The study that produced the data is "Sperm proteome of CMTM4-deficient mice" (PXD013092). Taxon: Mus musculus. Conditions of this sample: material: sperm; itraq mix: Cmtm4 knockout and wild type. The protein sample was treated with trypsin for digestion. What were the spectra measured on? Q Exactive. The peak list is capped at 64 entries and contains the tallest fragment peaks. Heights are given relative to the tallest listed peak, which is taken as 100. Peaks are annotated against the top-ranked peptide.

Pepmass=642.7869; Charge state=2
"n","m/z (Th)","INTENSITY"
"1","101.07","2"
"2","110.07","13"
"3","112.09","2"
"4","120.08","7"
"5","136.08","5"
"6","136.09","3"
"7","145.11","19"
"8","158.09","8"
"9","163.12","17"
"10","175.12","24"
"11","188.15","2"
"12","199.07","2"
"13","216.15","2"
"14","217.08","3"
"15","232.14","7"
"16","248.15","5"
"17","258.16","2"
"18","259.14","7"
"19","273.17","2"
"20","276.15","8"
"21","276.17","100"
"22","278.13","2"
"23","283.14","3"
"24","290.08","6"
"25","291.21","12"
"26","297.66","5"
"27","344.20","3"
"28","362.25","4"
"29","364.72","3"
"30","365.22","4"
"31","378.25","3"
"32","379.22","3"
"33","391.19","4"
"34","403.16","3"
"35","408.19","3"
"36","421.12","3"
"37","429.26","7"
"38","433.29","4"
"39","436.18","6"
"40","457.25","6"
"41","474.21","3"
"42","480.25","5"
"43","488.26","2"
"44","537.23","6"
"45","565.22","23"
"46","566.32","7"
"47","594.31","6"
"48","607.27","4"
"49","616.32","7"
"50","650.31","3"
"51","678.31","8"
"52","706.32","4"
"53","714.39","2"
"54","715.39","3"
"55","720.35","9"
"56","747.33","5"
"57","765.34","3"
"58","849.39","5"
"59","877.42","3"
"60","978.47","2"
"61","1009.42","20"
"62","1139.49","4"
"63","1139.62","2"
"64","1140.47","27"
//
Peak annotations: 175.12 y1 +R | 276.17 y2 +T | 391.19 y3 +D | 607.27 y5 +SE | 720.35 y6 +L | 849.39 y7 +E | 276.15 b1 +[iTRAQ4plex]-M | 436.18 b2 +C[Carbamidomethyl] | 565.22 b3 +E | 678.31 b4 +L | 765.34 b5 +S | 158.09 y1-17 | 258.16 y2-18 | 259.14 y2-17 | 747.33 b5-18 | 248.15 a1 | 408.19 a2 | 537.23 a3 | 650.31 a4 | 199.07 internal-SE-18 | 217.08 internal-SE | 290.08 internal-C[Carbamidomethyl]E | 403.16 internal-C[Carbamidomethyl]EL | 112.09 imm. R-17 | 145.11 intact tag
Assignment: [iTRAQ4plex]-MC[Carbamidomethyl]ELSEDTR, probability 0.99
Mods: an iTRAQ 4-plex tag on the N-terminus and carbamidomethylation on C2; Formula: C47[13C]3H85N14[15N]O20S2; Monoisotopic mass: 1283.5608 Da; Precursor mass error: -1.2 ppm; Explained intensity: 55%; Cleavages seen: 8 of 8; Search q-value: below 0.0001; Protein: Spermatogenesis-associated protein 6 (Spata6, Q3U6K5); Protein's organism: Mus musculus; Observed mass: 1283.559 Da; Residues whose order the peaks leave open: none